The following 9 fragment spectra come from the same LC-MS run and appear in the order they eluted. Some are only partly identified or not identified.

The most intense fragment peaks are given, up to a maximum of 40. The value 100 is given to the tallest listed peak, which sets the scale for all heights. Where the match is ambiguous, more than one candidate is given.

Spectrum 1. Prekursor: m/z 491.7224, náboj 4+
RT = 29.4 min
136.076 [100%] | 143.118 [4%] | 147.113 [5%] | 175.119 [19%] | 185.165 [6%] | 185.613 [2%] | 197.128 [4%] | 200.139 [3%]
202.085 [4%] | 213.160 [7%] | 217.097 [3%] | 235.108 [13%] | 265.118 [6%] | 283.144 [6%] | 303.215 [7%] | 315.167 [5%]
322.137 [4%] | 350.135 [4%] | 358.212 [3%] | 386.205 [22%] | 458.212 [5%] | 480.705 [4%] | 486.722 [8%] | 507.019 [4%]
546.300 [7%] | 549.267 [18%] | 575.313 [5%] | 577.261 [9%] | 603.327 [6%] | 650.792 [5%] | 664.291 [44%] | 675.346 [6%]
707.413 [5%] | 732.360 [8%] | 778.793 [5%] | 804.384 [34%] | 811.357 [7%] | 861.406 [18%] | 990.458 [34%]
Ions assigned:
y1 +R: 175.12
y2 +K: 303.22
y4 +NE: 546.30
y5 +E(cam): 732.36
y6 +E: 861.41
y7 +E: 990.46
y8 2+ +Y: 577.26
y9 2+ +F: 650.79
b2 +KA: 200.14
b3 +D: 315.17
b4 +A: 386.21
b5 +Y: 549.27
b6 +D: 664.29
b7 +F: 811.36
y7-H2O 2+: 486.72
internal AY: 235.11
internal DAY: 350.14
Imm-Y: 136.08
Assignment: KADAYDFYEEE(cam)NEKR (unlikely); KADAYDFYEE(cam)ENEKR (unlikely); KADAYDFYE(cam)EENEKR (unlikely); KADAYDFYEEENE(cam)KR (unlikely)

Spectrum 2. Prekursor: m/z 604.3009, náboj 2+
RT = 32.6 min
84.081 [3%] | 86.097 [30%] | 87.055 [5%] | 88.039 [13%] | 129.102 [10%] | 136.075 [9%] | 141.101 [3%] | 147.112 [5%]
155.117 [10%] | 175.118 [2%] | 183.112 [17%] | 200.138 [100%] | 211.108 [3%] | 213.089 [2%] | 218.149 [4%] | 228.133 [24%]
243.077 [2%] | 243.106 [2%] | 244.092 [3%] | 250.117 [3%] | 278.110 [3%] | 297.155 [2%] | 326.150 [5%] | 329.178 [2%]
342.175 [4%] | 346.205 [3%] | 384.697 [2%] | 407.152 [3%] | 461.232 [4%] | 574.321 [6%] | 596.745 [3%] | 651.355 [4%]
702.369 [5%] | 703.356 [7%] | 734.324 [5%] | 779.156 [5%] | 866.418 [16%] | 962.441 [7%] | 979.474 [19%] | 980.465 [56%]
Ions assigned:
y1 +K: 147.11
y2 +A: 218.15
y3 +Q: 346.21
y4 +N(deam): 461.23
y5 +L: 574.32
y6 +E: 703.36
y7 +Y: 866.42
y8 +N: 980.47
b2 +NI: 228.13
b3 +N: 342.18
y1-H2O: 129.10
y3-NH3: 329.18
y8-H2O: 962.44
b2-NH3: 211.11
a1: 87.06
a2: 200.14
internal N(deam)Q: 244.09
internal NY-CO: 250.12
internal NY: 278.11
internal NYE: 407.15
Imm-K-NH3: 84.08
Imm-L/I: 86.10
Imm-Y: 136.08
Assignment: NINYELN(deam)QAK (probable)
Intensity explained: 75% | Stretches of unproven order: N1-I2

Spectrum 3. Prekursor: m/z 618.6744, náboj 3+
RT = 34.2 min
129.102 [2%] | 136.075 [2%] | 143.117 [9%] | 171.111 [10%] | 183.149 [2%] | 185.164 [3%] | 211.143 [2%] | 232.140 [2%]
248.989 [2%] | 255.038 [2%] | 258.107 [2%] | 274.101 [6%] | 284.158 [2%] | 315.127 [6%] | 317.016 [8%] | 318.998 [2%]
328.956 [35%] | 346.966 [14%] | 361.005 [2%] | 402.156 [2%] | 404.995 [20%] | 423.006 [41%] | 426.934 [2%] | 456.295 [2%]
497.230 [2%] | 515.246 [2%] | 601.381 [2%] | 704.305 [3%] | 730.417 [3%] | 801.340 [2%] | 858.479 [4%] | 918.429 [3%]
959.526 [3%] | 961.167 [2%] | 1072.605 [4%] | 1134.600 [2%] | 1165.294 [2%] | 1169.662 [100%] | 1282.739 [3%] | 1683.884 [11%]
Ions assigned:
y4: 601.38
y5 +E: 730.42
y6 +Q: 858.48
y7 +T: 959.53
y8 +L: 1072.61
y9 +P: 1169.66
y10 +L: 1282.74
y14: 1683.88
b2 +VA: 171.11
y3-NH3: 456.30
a2: 143.12
internal LP-CO: 183.15
internal LP: 211.14
internal EQ: 258.11
internal SGE: 274.10
internal GEQ: 315.13
Assignment: VASGEQLPLTQEQIK(cam)R (unlikely); VASGEQLPLTQE(cam)QIKR (unlikely)

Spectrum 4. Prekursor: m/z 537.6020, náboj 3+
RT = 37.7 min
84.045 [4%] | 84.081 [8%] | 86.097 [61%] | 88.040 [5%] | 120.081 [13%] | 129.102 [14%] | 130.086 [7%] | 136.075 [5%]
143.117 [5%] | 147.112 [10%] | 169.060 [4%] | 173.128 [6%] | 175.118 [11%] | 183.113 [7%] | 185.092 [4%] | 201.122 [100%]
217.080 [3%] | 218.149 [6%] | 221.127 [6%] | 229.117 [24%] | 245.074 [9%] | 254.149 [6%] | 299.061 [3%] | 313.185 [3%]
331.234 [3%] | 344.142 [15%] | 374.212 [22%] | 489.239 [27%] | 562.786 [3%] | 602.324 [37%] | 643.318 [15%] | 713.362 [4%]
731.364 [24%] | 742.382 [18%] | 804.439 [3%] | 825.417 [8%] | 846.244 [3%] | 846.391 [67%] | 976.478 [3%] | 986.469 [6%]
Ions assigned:
y1 +K: 147.11
y2 +A: 218.15
y3 +L: 331.23
y7: 804.44
y8 +D(cam): 976.48
y1-H2O: 129.10
y1-NH3: 130.09
y2-NH3: 201.12
b2-H2O: 169.06
Imm-E-H2O: 84.05
Imm-K-NH3: 84.08
Imm-L/I: 86.10
Imm-D: 88.04
Imm-F: 120.08
Assignment: EGLSTFD(cam)DKTELAK (unlikely)

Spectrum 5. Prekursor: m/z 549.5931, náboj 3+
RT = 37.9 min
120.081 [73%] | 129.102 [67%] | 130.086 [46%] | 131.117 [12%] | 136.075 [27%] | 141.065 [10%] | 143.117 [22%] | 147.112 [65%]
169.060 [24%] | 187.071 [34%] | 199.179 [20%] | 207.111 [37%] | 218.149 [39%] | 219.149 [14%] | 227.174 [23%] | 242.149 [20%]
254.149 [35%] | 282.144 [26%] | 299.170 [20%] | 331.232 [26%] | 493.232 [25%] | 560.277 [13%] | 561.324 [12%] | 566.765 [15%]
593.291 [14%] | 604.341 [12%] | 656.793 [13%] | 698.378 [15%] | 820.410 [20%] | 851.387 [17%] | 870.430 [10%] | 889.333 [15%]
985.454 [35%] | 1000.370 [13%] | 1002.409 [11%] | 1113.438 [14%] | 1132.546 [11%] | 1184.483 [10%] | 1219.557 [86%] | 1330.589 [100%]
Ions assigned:
y1 +K: 147.11
y2 +A: 218.15
y3 +L: 331.23
y5 +TE: 561.32
y6 +H: 698.38
y7 +D(cam): 870.43
y8 +D: 985.45
y8 2+: 493.23
y9 2+ +F: 566.77
y10 +S: 1219.56
b2 +EG: 187.07
y1-H2O: 129.10
y1-NH3: 130.09
y11-NH3: 1330.59
b2-H2O: 169.06
b3-H2O: 282.14
internal LQ: 242.15
internal GLQ: 299.17
Imm-F: 120.08
Assignment: EGLQSFDD(cam)HTELAK (likely); EGLQSFDDH(cam)TELAK (unlikely)

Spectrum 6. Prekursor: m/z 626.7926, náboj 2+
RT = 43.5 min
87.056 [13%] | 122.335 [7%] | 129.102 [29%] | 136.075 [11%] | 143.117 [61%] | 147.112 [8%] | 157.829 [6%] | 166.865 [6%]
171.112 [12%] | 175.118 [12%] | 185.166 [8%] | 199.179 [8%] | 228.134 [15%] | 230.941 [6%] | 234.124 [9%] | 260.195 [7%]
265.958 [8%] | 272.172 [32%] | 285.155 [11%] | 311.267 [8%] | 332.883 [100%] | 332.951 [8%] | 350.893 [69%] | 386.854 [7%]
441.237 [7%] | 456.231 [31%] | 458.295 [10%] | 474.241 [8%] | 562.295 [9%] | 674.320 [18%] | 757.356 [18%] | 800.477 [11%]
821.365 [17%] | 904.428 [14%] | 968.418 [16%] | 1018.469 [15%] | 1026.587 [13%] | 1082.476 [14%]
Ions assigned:
y1 +R: 175.12
y2 +P: 272.17
y3 +W(ox): 474.24
y5 +EA: 674.32
y6 +M(ox): 821.37
y7 +F: 968.42
y8 +N: 1082.48
b2 +GI: 171.11
b3 +N: 285.16
y3-H2O: 456.23
y6-CH4SO: 757.36
y7-CH4SO: 904.43
y8-CH4SO: 1018.47
a2: 143.12
Imm-N: 87.06
Assignment: GINFM(ox)EAW(ox)PR (likely)

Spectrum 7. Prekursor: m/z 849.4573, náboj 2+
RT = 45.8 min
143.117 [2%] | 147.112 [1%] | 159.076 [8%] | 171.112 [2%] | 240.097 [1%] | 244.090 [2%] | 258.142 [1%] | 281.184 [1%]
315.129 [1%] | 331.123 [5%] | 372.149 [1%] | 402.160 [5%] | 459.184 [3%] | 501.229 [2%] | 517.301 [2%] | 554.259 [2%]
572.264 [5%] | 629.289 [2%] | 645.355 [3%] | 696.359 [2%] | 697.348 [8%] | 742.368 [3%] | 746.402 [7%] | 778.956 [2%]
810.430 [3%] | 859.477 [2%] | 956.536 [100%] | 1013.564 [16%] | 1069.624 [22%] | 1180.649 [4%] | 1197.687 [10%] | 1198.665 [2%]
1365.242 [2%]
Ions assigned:
y1 +K: 147.11
y4 +EQI: 517.30
y5 +Q: 645.36
y6 +T: 746.40
y7 +L: 859.48
y8 +P: 956.54
y9 +L: 1069.62
y10 +Q: 1197.69
b2 +VA: 171.11
b3 +S: 258.14
b5 +GE(cam): 501.23
b6 +Q: 629.29
b7 +L: 742.37
y10-NH3: 1180.65
a2: 143.12
internal AS: 159.08
internal E(cam)Q: 315.13
internal SGE(cam): 331.12
internal GE(cam)Q: 372.15
internal ASGE(cam): 402.16
internal SGE(cam)Q: 459.18
internal PLTQEQ: 697.35
Assignment: VASGE(cam)QLPLTQEQIK (likely)

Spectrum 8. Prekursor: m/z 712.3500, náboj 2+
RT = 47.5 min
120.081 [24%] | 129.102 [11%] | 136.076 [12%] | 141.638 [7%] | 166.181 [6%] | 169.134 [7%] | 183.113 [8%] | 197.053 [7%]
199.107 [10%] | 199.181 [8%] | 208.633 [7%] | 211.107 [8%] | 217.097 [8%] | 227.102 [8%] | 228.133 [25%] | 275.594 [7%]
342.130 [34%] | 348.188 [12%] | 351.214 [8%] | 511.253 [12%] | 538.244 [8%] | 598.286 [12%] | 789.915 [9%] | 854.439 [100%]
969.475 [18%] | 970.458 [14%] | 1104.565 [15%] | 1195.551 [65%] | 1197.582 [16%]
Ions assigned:
y3 +NSK: 348.19
y4 +Y: 511.25
y7 +PVF: 854.44
y8 +D: 969.48
y10 +PE: 1195.55
y10 2+: 598.29
b2 +IN: 228.13
y1-H2O: 129.10
b2-NH3: 211.11
internal PE-CO: 199.11
internal PE: 227.10
internal PED: 342.13
Imm-F: 120.08
Imm-Y: 136.08
Assignment: INPEDPVFYNSK at M+1 (probable)
Intensity explained: 72% | Stretches of unproven order: I1-N2, P3-E4, P6-F8, N10-K12

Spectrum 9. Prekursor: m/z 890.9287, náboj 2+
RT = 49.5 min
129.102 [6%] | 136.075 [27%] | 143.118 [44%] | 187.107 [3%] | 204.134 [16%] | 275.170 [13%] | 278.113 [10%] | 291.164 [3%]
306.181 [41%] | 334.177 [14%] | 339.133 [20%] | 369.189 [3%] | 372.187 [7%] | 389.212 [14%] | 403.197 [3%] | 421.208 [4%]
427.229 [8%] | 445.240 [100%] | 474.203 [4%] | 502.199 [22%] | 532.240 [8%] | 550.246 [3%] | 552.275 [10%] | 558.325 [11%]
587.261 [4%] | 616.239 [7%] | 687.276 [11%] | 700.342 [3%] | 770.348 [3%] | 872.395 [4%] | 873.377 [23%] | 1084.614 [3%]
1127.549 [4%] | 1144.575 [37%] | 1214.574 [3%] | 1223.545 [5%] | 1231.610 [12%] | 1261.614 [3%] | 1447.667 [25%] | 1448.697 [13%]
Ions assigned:
y2 +GK: 204.13
y3 +S: 291.16
y5 +PG: 445.24
y6 +L: 558.33
y11: 1144.58
y12 +S: 1231.61
y14 +SE: 1447.67
b2 +(cam)-IY: 334.18
b3 +S: 421.21
b4 +E: 550.25
b10: 1223.55
y1-H2O: 129.10
y2-NH3: 187.11
y5-H2O: 427.23
y11-NH3: 1127.55
y12-NH3: 1214.57
b3-H2O: 403.20
b4-H2O: 532.24
a1: 143.12
a2: 306.18
internal PNNNF: 587.26
internal PNNNFL: 700.34
Imm-Y: 136.08
Assignment: (cam)-IYSESPNNNFLPGSGK (likely)

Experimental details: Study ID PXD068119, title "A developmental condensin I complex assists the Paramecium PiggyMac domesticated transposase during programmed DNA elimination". The sample was sourced from Paramecium tetraurelia. The study asks how the Paramecium PiggyMac (Pgm) domesticated transposase and its PgmL partners are targeted during programmed DNA elimination. Proximity labelling proteomes of Pgm and PgmL4a revealed condensin I subunits, and immunoprecipitations of a developmental condensin tested its physical links to the cleavage machinery. Peptides were produced with trypsin as the protease. The instrument in this experiment was timsTOF Pro 2.